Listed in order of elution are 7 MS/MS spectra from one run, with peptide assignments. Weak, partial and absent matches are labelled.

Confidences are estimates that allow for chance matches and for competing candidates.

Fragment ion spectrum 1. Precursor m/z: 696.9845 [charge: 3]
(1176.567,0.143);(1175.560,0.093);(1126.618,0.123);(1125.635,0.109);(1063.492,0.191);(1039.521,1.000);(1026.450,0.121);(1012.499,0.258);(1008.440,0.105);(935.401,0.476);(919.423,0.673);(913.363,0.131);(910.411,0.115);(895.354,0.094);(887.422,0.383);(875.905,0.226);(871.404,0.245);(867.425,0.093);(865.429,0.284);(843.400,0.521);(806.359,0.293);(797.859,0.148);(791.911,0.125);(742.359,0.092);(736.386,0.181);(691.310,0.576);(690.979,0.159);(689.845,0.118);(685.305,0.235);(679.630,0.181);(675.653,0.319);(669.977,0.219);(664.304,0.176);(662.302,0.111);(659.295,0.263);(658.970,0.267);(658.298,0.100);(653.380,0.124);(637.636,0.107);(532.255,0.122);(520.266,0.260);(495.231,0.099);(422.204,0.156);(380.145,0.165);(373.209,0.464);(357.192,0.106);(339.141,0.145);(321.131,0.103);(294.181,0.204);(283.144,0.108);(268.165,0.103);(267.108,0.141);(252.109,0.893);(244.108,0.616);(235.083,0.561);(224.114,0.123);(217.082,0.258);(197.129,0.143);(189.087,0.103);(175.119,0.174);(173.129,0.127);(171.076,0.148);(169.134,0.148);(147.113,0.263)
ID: NHSGVSEDSLKEFSMM[Oxidation]FK, uncertain, 55%; or NHSGVSEDSLKEFSM[Oxidation]MFK, uncertain, 40%
Positional isomers that this scan does not fully resolve.
Measured neutral mass: 2087.932 Da
Ion assignments (best match):
(1176.567,0.143) "?";(1175.560,0.093) "?";(1126.618,0.123) "?";(1125.635,0.109) "?";(1063.492,0.191) "y8";(1039.521,1.000) "?";(1026.450,0.121) "b10";(1012.499,0.258) "?";(1008.440,0.105) "b10-H2O";(935.401,0.476) "y7";(919.423,0.673) "y16++";(913.363,0.131) "b9";(910.411,0.115) "y16-H2O++";(895.354,0.094) "b9-H2O";(887.422,0.383) "y16-CH4SO++";(875.905,0.226) "y15++";(871.404,0.245) "y7-CH4SO";(867.425,0.093) "?";(865.429,0.284) "?";(843.400,0.521) "?";(806.359,0.293) "y6";(797.859,0.148) "y13++";(791.911,0.125) "?";(742.359,0.092) "y6-CH4SO";(736.386,0.181) "?";(691.310,0.576) "prec-NH3+++";(690.979,0.159) "prec-H2O+++";(689.845,0.118) "?";(685.305,0.235) "?";(679.630,0.181) "?";(675.653,0.319) "prec-CH4SO+++";(669.977,0.219) "?";(664.304,0.176) "?";(662.302,0.111) "?";(659.295,0.263) "y5";(658.970,0.267) "y17+++";(658.298,0.100) "?";(653.380,0.124) "?";(637.636,0.107) "?";(532.255,0.122) "y8++";(520.266,0.260) "?";(495.231,0.099) "b5";(422.204,0.156) "?";(380.145,0.165) "?";(373.209,0.464) "?";(357.192,0.106) "?";(339.141,0.145) "b3";(321.131,0.103) "b3-H2O";(294.181,0.204) "y2";(283.144,0.108) "?";(268.165,0.103) "?";(267.108,0.141) "?";(252.109,0.893) "b2";(244.108,0.616) "?";(235.083,0.561) "b2-NH3";(224.114,0.123) "a2";(217.082,0.258) "SE internal";(197.129,0.143) "?";(189.087,0.103) "SE-CO internal";(175.119,0.174) "?";(173.129,0.127) "?";(171.076,0.148) "?";(169.134,0.148) "?";(147.113,0.263) "y1"

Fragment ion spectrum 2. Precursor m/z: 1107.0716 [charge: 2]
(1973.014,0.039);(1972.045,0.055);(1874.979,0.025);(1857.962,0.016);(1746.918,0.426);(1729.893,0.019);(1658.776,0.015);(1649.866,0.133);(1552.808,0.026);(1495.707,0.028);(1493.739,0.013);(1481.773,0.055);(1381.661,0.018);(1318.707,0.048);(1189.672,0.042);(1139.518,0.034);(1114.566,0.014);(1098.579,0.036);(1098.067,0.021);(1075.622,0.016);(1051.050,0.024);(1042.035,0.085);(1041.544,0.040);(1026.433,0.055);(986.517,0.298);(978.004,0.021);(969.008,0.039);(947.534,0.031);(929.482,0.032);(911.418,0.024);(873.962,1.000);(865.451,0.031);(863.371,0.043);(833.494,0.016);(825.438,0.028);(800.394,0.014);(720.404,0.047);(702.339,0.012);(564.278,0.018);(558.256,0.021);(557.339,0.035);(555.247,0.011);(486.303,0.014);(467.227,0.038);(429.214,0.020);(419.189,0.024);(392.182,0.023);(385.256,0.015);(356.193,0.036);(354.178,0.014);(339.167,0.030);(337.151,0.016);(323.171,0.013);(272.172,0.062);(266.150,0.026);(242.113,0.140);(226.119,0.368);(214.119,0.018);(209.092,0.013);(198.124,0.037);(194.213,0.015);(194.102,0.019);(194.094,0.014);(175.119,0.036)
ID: [Acetyl]-AQPQPPAYENKNIYATLPR, secure, 99%
Share of listed intensity explained: 86% | Measured neutral mass: 2212.129 Da
Ion assignments:
(1973.014,0.039) "?";(1972.045,0.055) "y17";(1874.979,0.025) "y16";(1857.962,0.016) "y16-NH3";(1746.918,0.426) "y15";(1729.893,0.019) "y15-NH3";(1658.776,0.015) "?";(1649.866,0.133) "y14";(1552.808,0.026) "y13";(1495.707,0.028) "?";(1493.739,0.013) "b13";(1481.773,0.055) "y12";(1381.661,0.018) "?";(1318.707,0.048) "y11";(1189.672,0.042) "y10";(1139.518,0.034) "?";(1114.566,0.014) "?";(1098.579,0.036) "?";(1098.067,0.021) "prec-H2O++";(1075.622,0.016) "y9";(1051.050,0.024) "?";(1042.035,0.085) "y18-NH3++";(1041.544,0.040) "y18-H2O++";(1026.433,0.055) "?";(986.517,0.298) "y17++";(978.004,0.021) "y17-NH3++";(969.008,0.039) "?";(947.534,0.031) "y8";(929.482,0.032) "y16-NH3++";(911.418,0.024) "?";(873.962,1.000) "y15++";(865.451,0.031) "y15-NH3++";(863.371,0.043) "?";(833.494,0.016) "y7";(825.438,0.028) "y14++";(800.394,0.014) "?";(720.404,0.047) "y6";(702.339,0.012) "?";(564.278,0.018) "b5";(558.256,0.021) "PPAYE internal";(557.339,0.035) "y5";(555.247,0.011) "?";(486.303,0.014) "y4";(467.227,0.038) "b4";(429.214,0.020) "PPAY internal";(419.189,0.024) "?";(392.182,0.023) "?";(385.256,0.015) "y3";(356.193,0.036) "?";(354.178,0.014) "QPQ internal";(339.167,0.030) "b3";(337.151,0.016) "?";(323.171,0.013) "PQP internal";(272.172,0.062) "y2";(266.150,0.026) "PPA internal";(242.113,0.140) "b2";(226.119,0.368) "QP internal";(214.119,0.018) "a2";(209.092,0.013) "?";(198.124,0.037) "QP-CO internal";(194.213,0.015) "?";(194.102,0.019) "?";(194.094,0.014) "?";(175.119,0.036) "y1"

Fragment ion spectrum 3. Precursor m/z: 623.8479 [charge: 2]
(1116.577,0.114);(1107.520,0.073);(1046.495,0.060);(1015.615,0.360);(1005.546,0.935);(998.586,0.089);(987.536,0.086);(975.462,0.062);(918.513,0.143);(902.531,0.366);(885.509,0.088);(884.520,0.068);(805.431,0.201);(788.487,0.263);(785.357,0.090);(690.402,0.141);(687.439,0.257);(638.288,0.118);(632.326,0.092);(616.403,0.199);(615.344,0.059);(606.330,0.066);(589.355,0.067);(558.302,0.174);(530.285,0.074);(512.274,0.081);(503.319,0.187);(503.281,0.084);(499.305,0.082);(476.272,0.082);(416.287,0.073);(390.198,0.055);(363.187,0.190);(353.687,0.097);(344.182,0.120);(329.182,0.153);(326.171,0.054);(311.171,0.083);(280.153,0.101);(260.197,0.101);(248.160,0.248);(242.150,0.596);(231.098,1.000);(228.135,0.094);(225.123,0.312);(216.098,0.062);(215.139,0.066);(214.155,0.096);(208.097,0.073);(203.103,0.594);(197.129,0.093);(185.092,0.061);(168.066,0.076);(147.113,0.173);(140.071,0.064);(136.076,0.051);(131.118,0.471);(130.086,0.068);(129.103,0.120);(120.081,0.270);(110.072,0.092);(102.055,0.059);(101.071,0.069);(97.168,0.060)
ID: LQSLDTLIDTK, secure, 99%
Share of listed intensity explained: 39% | Measured neutral mass: 1245.681 Da
Ion assignments:
(1116.577,0.114) "y10-NH3";(1107.520,0.073) "?";(1046.495,0.060) "?";(1015.615,0.360) "?";(1005.546,0.935) "y9";(998.586,0.089) "?";(987.536,0.086) "y9-H2O";(975.462,0.062) "?";(918.513,0.143) "y8";(902.531,0.366) "?";(885.509,0.088) "?";(884.520,0.068) "?";(805.431,0.201) "y7";(788.487,0.263) "?";(785.357,0.090) "?";(690.402,0.141) "y6";(687.439,0.257) "?";(638.288,0.118) "?";(632.326,0.092) "?";(616.403,0.199) "?";(615.344,0.059) "?";(606.330,0.066) "?";(589.355,0.067) "y5";(558.302,0.174) "y10-H2O++";(530.285,0.074) "?";(512.274,0.081) "?";(503.319,0.187) "?";(503.281,0.084) "y9++";(499.305,0.082) "?";(476.272,0.082) "y4";(416.287,0.073) "?";(390.198,0.055) "?";(363.187,0.190) "y3";(353.687,0.097) "?";(344.182,0.120) "?";(329.182,0.153) "b3";(326.171,0.054) "?";(311.171,0.083) "b3-H2O";(280.153,0.101) "?";(260.197,0.101) "?";(248.160,0.248) "y2";(242.150,0.596) "b2";(231.098,1.000) "?";(228.135,0.094) "?";(225.123,0.312) "b2-NH3";(216.098,0.062) "?";(215.139,0.066) "?";(214.155,0.096) "a2";(208.097,0.073) "?";(203.103,0.594) "?";(197.129,0.093) "?";(185.092,0.061) "?";(168.066,0.076) "?";(147.113,0.173) "y1";(140.071,0.064) "?";(136.076,0.051) "?";(131.118,0.471) "?";(130.086,0.068) "y1-NH3";(129.103,0.120) "y1-H2O";(120.081,0.270) "?";(110.072,0.092) "?";(102.055,0.059) "?";(101.071,0.069) "Imm-Q";(97.168,0.060) "?"
Probable co-eluting peptide: QLTPHFVADDIELNEK, 3+, precursor 623.65. Ions: 390.198 is y3 | 632.326 is y5 | 975.462 is y8 | 1046.495 is y9

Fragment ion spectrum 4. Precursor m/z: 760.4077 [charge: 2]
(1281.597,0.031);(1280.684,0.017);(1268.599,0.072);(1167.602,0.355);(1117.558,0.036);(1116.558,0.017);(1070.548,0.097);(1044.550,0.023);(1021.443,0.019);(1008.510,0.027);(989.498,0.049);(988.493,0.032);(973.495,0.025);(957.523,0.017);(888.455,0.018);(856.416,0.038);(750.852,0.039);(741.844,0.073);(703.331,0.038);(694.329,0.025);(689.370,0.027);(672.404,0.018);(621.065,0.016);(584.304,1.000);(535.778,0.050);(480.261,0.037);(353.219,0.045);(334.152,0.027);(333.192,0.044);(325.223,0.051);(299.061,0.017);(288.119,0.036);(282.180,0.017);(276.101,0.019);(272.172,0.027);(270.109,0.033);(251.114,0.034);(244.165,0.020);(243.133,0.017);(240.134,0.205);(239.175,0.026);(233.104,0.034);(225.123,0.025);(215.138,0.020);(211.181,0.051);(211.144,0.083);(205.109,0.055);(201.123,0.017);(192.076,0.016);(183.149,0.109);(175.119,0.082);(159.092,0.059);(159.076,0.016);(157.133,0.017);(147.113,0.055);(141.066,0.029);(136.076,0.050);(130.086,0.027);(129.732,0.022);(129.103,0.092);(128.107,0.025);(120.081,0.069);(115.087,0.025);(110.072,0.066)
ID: AAPLPPGEDLLAAER, secure, 99%
Share of listed intensity explained: 57% | Measured neutral mass: 1518.801 Da
Ion assignments:
(1281.597,0.031) "?";(1280.684,0.017) "y12";(1268.599,0.072) "?";(1167.602,0.355) "y11";(1117.558,0.036) "?";(1116.558,0.017) "?";(1070.548,0.097) "y10";(1044.550,0.023) "?";(1021.443,0.019) "?";(1008.510,0.027) "?";(989.498,0.049) "?";(988.493,0.032) "?";(973.495,0.025) "y9";(957.523,0.017) "?";(888.455,0.018) "?";(856.416,0.038) "?";(750.852,0.039) "?";(741.844,0.073) "?";(703.331,0.038) "?";(694.329,0.025) "?";(689.370,0.027) "y13++";(672.404,0.018) "y6";(621.065,0.016) "?";(584.304,1.000) "y11++";(535.778,0.050) "y10++";(480.261,0.037) "?";(353.219,0.045) "b4";(334.152,0.027) "?";(333.192,0.044) "?";(325.223,0.051) "a4";(299.061,0.017) "?";(288.119,0.036) "?";(282.180,0.017) "APL internal";(276.101,0.019) "?";(272.172,0.027) "?";(270.109,0.033) "?";(251.114,0.034) "?";(244.165,0.020) "?";(243.133,0.017) "?";(240.134,0.205) "b3";(239.175,0.026) "?";(233.104,0.034) "?";(225.123,0.025) "?";(215.138,0.020) "?";(211.181,0.051) "?";(211.144,0.083) "PL internal";(205.109,0.055) "?";(201.123,0.017) "?";(192.076,0.016) "?";(183.149,0.109) "PL-CO internal";(175.119,0.082) "y1";(159.092,0.059) "?";(159.076,0.016) "?";(157.133,0.017) "?";(147.113,0.055) "?";(141.066,0.029) "?";(136.076,0.050) "?";(130.086,0.027) "?";(129.732,0.022) "?";(129.103,0.092) "?";(128.107,0.025) "?";(120.081,0.069) "?";(115.087,0.025) "a2";(110.072,0.066) "?"

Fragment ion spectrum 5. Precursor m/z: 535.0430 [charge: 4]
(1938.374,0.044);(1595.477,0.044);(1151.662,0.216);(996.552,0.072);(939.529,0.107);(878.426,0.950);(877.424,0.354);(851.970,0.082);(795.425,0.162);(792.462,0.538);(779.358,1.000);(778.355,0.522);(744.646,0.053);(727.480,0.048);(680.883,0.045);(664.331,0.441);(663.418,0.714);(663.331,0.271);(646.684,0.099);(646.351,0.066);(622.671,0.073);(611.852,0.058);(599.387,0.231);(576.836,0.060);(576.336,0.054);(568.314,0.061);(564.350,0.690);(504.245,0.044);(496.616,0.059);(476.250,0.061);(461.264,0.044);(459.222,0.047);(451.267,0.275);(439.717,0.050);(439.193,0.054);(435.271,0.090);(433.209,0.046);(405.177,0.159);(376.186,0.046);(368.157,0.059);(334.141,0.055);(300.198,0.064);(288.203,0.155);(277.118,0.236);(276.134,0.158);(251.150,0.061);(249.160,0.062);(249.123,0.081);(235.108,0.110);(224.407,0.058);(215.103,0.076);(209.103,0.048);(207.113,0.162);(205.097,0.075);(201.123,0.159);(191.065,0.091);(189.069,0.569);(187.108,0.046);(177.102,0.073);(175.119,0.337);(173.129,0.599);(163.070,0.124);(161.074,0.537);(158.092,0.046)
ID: SLAYITEHAPC[Nethylmaleimide]VKPTLLR, secure, 99%
Share of listed intensity explained: 21% | Measured neutral mass: 2136.143 Da
Ion assignments:
(1938.374,0.044) "?";(1595.477,0.044) "?";(1151.662,0.216) "y9";(996.552,0.072) "?";(939.529,0.107) "?";(878.426,0.950) "?";(877.424,0.354) "?";(851.970,0.082) "y14++";(795.425,0.162) "y13++";(792.462,0.538) "?";(779.358,1.000) "?";(778.355,0.522) "?";(744.646,0.053) "?";(727.480,0.048) "y6";(680.883,0.045) "?";(664.331,0.441) "?";(663.418,0.714) "?";(663.331,0.271) "?";(646.684,0.099) "y16+++ 13C";(646.351,0.066) "y16+++";(622.671,0.073) "y15+++";(611.852,0.058) "y10++";(599.387,0.231) "y5";(576.836,0.060) "y9++ 13C";(576.336,0.054) "y9++";(568.314,0.061) "y14+++";(564.350,0.690) "?";(504.245,0.044) "?";(496.616,0.059) "?";(476.250,0.061) "?";(461.264,0.044) "?";(459.222,0.047) "?";(451.267,0.275) "?";(439.717,0.050) "?";(439.193,0.054) "?";(435.271,0.090) "?";(433.209,0.046) "?";(405.177,0.159) "?";(376.186,0.046) "?";(368.157,0.059) "?";(334.141,0.055) "?";(300.198,0.064) "y5++";(288.203,0.155) "y2";(277.118,0.236) "?";(276.134,0.158) "?";(251.150,0.061) "?";(249.160,0.062) "?";(249.123,0.081) "?";(235.108,0.110) "?";(224.407,0.058) "?";(215.103,0.076) "?";(209.103,0.048) "?";(207.113,0.162) "?";(205.097,0.075) "?";(201.123,0.159) "b2";(191.065,0.091) "?";(189.069,0.569) "?";(187.108,0.046) "?";(177.102,0.073) "?";(175.119,0.337) "y1";(173.129,0.599) "a2";(163.070,0.124) "?";(161.074,0.537) "?";(158.092,0.046) "y1-NH3"
Probable co-eluting peptide: AGFEVLYLR, 2+, precursor 534.30. Ions: 276.134 is b3 | 405.177 is b4 | 451.267 is y3 | 504.245 is b5 | 564.350 is y4 | 663.418 is y5 | 792.462 is y6 | 939.529 is y7 | 996.552 is y8

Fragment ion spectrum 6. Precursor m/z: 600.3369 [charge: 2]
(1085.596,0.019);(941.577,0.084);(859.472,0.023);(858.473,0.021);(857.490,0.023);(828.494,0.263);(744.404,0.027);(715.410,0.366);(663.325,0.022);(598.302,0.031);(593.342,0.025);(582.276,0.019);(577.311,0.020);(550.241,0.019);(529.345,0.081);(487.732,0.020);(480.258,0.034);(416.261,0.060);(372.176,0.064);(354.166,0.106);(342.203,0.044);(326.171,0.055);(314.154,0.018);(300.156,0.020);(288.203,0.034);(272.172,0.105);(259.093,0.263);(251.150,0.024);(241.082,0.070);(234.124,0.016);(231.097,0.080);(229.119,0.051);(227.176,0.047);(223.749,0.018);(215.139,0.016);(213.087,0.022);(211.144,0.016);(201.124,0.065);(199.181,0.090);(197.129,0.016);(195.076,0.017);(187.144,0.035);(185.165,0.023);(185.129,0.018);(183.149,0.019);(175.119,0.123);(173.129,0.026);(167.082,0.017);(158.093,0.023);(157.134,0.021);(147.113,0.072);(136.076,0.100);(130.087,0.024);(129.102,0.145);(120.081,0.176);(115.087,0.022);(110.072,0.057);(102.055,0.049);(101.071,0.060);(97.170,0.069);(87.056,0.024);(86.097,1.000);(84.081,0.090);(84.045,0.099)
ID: EEILDALQLR, secure, 99%
Share of listed intensity explained: 68% | Measured neutral mass: 1198.659 Da
Ion assignments:
(1085.596,0.019) "?";(941.577,0.084) "y8";(859.472,0.023) "?";(858.473,0.021) "?";(857.490,0.023) "?";(828.494,0.263) "y7";(744.404,0.027) "?";(715.410,0.366) "y6";(663.325,0.022) "?";(598.302,0.031) "?";(593.342,0.025) "?";(582.276,0.019) "b5-H2O";(577.311,0.020) "?";(550.241,0.019) "?";(529.345,0.081) "y4";(487.732,0.020) "?";(480.258,0.034) "?";(416.261,0.060) "y3";(372.176,0.064) "b3";(354.166,0.106) "b3-H2O";(342.203,0.044) "ILD internal";(326.171,0.055) "?";(314.154,0.018) "?";(300.156,0.020) "LDA internal";(288.203,0.034) "y2";(272.172,0.105) "?";(259.093,0.263) "b2";(251.150,0.024) "?";(241.082,0.070) "b2-H2O";(234.124,0.016) "?";(231.097,0.080) "a2";(229.119,0.051) "LD internal";(227.176,0.047) "IL internal";(223.749,0.018) "?";(215.139,0.016) "?";(213.087,0.022) "?";(211.144,0.016) "?";(201.124,0.065) "LD-CO internal";(199.181,0.090) "IL-CO internal";(197.129,0.016) "?";(195.076,0.017) "?";(187.144,0.035) "?";(185.165,0.023) "?";(185.129,0.018) "AL internal";(183.149,0.019) "?";(175.119,0.123) "y1";(173.129,0.026) "?";(167.082,0.017) "?";(158.093,0.023) "y1-NH3";(157.134,0.021) "AL-CO internal";(147.113,0.072) "?";(136.076,0.100) "?";(130.087,0.024) "?";(129.102,0.145) "?";(120.081,0.176) "?";(115.087,0.022) "?";(110.072,0.057) "?";(102.055,0.049) "a1";(101.071,0.060) "Imm-Q";(97.170,0.069) "?";(87.056,0.024) "?";(86.097,1.000) "Imm-L/I";(84.081,0.090) "?";(84.045,0.099) "Imm-E-H2O"

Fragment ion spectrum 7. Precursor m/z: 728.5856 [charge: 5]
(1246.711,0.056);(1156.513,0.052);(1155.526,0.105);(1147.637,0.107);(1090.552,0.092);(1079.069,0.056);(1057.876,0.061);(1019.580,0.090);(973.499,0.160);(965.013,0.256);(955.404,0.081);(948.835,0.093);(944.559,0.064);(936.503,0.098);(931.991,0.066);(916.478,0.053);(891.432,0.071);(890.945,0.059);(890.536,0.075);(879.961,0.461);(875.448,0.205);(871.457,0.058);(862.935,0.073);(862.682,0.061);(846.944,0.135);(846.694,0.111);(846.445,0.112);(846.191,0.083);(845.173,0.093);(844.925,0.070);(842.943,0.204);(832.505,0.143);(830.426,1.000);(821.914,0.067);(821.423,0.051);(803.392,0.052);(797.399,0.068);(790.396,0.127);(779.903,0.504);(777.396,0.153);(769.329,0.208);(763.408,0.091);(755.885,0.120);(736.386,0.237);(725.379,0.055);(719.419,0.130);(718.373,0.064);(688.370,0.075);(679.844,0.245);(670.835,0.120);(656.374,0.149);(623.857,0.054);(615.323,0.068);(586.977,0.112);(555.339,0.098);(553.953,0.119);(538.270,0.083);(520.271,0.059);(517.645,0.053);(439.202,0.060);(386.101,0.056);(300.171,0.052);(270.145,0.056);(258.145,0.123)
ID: VGTPIC[Nethylmaleimide]VPSKEFVDIGIVTSIESNHKQIEFAR, probable, 90%
Share of listed intensity explained: 61% | Measured neutral mass: 3637.892 Da
Ion assignments:
(1246.711,0.056) "?";(1156.513,0.052) "?";(1155.526,0.105) "?";(1147.637,0.107) "?";(1090.552,0.092) "b10-NH3";(1079.069,0.056) "y19++";(1057.876,0.061) "y27+++";(1019.580,0.090) "?";(973.499,0.160) "?";(965.013,0.256) "y17++";(955.404,0.081) "?";(948.835,0.093) "y25+++";(944.559,0.064) "?";(936.503,0.098) "y16++";(931.991,0.066) "b17-H2O++";(916.478,0.053) "y24+++";(891.432,0.071) "?";(890.945,0.059) "?";(890.536,0.075) "?";(879.961,0.461) "y15++";(875.448,0.205) "b16-H2O++";(871.457,0.058) "?";(862.935,0.073) "?";(862.682,0.061) "?";(846.944,0.135) "b15-H2O++";(846.694,0.111) "?";(846.445,0.112) "?";(846.191,0.083) "?";(845.173,0.093) "?";(844.925,0.070) "?";(842.943,0.204) "?";(832.505,0.143) "?";(830.426,1.000) "y14++";(821.914,0.067) "y14-NH3++";(821.423,0.051) "y14-H2O++";(803.392,0.052) "?";(797.399,0.068) "?";(790.396,0.127) "b14-H2O++";(779.903,0.504) "y13++";(777.396,0.153) "b7-H2O";(769.329,0.208) "?";(763.408,0.091) "y6";(755.885,0.120) "?";(736.386,0.237) "y12++";(725.379,0.055) "?";(719.419,0.130) "?";(718.373,0.064) "?";(688.370,0.075) "PSKEFV internal";(679.844,0.245) "y11++";(670.835,0.120) "y11-H2O++";(656.374,0.149) "?";(623.857,0.054) "?";(615.323,0.068) "y10++";(586.977,0.112) "y15+++";(555.339,0.098) "?";(553.953,0.119) "y14+++";(538.270,0.083) "PIC[Nethylmaleimide]V internal";(520.271,0.059) "y13+++";(517.645,0.053) "?";(439.202,0.060) "PIC[Nethylmaleimide] internal";(386.101,0.056) "?";(300.171,0.052) "?";(270.145,0.056) "?";(258.145,0.123) "b3"

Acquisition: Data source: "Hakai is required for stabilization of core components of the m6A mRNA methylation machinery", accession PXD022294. Taxonomy: Drosophila melanogaster. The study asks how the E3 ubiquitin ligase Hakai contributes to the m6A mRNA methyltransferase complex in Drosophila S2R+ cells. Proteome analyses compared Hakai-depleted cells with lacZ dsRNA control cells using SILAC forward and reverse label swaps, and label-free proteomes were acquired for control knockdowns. Protease: trypsin. Fragmentation by HCD; spectra measured on Q Exactive Plus.